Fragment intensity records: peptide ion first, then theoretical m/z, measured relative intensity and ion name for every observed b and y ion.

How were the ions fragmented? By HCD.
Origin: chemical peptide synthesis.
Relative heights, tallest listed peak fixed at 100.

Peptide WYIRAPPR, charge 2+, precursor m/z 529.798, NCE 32
175.119 / 100 [y1],
440.262 / 47 [y4],
350.150 / 39 [b2],
369.224 / 34 [y3],
619.335 / 24 [b4],
690.372 / 22 [b5],
884.478 / 14 [b7],
355.227 / 11 [y6++],
394.216 / 8 [b6++],
787.425 / 8 [b6],
272.172 / 7 [y2],
463.234 / 7 [b3],
436.759 / 6 [y7++],
709.447 / 6 [y6]

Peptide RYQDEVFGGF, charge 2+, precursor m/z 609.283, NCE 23
791.368 / 100 [b6],
938.437 / 92 [b7],
166.086 / 71 [y1],
1052.480 / 61 [b9],
427.198 / 56 [y4],
995.458 / 52 [b8],
223.108 / 49 [y2],
280.129 / 45 [y3],
498.233 / 17 [b8++],
692.300 / 17 [b5],
526.743 / 16 [b9++],
526.266 / 9 [y5],
396.188 / 5 [b6++],
469.722 / 5 [b7++],
563.257 / 5 [b4],
448.230 / 4 [b3]

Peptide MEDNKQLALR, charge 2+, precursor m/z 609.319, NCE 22
479.277 / 100 [y8++],
543.799 / 47 [y9++],
421.764 / 46 [y7++],
600.383 / 40 [y5],
175.119 / 34 [y1],
957.548 / 31 [y8],
261.090 / 27 [b2],
472.324 / 26 [y4],
359.240 / 25 [y3],
376.117 / 20 [b3],
618.255 / 17 [b5],
728.478 / 16 [y6],
842.521 / 16 [y7],
288.203 / 15 [y2],
490.160 / 14 [b4],
1043.519 / 13 [b9],
859.398 / 11 [b7],
746.314 / 10 [b6],
1086.590 / 9 [y9],
930.435 / 8 [b8]

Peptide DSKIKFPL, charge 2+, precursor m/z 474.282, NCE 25
229.155 / 100 [y2],
416.768 / 91 [y7++],
719.409 / 45 [b6],
617.402 / 34 [y5],
373.252 / 27 [y6++],
408.734 / 22 [b7++],
376.223 / 21 [y3],
444.245 / 20 [b4],
504.318 / 14 [y4],
572.340 / 8 [b5],
331.161 / 7 [b3],
745.497 / 7 [y6],
203.066 / 5 [b2]

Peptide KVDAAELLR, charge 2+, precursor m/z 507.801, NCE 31
787.431 / 100 [y7],
886.499 / 50 [y8],
672.404 / 29 [y6],
601.367 / 13 [y5],
175.119 / 8 [y1],
228.171 / 7 [b2],
401.287 / 6 [y3],
530.330 / 6 [y4],
343.198 / 4 [b3],
288.203 / 2 [y2],
727.398 / 2 [b7],
414.235 / 1 [b4],
614.314 / 1 [b6],
840.483 / 1 [b8]

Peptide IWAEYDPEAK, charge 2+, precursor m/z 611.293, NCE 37
444.245 / 100 [y4],
218.150 / 31 [y2],
922.415 / 25 [y8],
300.171 / 16 [b2],
722.336 / 9 [y6],
851.378 / 8 [y7],
559.272 / 7 [y5],
147.113 / 4 [y1],
347.193 / 4 [y3],
371.208 / 3 [b3],
1108.495 / 3 [y9]

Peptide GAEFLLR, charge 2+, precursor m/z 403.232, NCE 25
548.355 / 100 [y4],
677.398 / 80 [y5],
129.066 / 52 [b2],
401.287 / 48 [y3],
288.203 / 41 [y2],
175.119 / 29 [y1],
258.108 / 18 [b3],
405.177 / 3 [b4],
274.681 / 2 [y4++],
374.721 / 1 [y6++]